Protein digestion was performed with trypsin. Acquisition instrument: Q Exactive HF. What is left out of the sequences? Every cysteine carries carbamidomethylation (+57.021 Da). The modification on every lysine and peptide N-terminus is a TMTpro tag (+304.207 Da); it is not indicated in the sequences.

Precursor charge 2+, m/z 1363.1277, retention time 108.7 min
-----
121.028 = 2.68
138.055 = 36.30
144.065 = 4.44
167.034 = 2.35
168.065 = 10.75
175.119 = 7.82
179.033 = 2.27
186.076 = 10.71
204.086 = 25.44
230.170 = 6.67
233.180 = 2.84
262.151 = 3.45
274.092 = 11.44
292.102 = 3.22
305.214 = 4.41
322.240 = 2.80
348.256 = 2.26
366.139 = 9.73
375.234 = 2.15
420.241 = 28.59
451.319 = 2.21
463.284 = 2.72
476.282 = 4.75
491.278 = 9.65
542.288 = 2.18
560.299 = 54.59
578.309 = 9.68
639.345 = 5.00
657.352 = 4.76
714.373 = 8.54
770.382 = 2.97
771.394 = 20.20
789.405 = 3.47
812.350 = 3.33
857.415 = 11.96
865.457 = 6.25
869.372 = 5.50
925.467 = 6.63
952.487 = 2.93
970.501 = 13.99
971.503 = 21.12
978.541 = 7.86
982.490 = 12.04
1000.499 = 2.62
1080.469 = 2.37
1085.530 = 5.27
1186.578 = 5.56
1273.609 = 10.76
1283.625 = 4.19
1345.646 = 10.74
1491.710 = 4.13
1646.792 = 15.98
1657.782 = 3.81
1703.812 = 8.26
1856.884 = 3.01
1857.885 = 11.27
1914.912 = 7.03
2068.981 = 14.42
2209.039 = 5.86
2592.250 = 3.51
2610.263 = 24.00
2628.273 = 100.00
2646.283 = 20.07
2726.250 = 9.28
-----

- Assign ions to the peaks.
  175.119 [y1], 262.151 [y2], 375.234 [y3], 476.282 [y4], 639.345 [y5], 770.382 [y6], 857.415 [y7], 970.501 [y8], 1085.530 [y9], 1186.578 [y10], 1273.609 [y11], 1491.710 [y13], 1856.884 [y18], 420.241 [b1], 491.278 [b2], 812.350 [b5], 869.372 [b6], 1080.469 [b9], 952.487 [y8-H2O], 560.299 [b3-H3PO4], 657.352 [b4-H3PO4], 714.373 [b5-H3PO4], 771.394 [b6-H3PO4], 925.467 [b8-H3PO4], 982.490 [b9-H3PO4], 1283.625 [b12-H3PO4], 1657.782 [b16-H3PO4], 1857.885 [b18-H3PO4], 463.284 [a2], 305.214 [tag ion]

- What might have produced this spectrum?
  DAS(ph)PGGPGGPGFASTDISMYTLSR, probability 0.99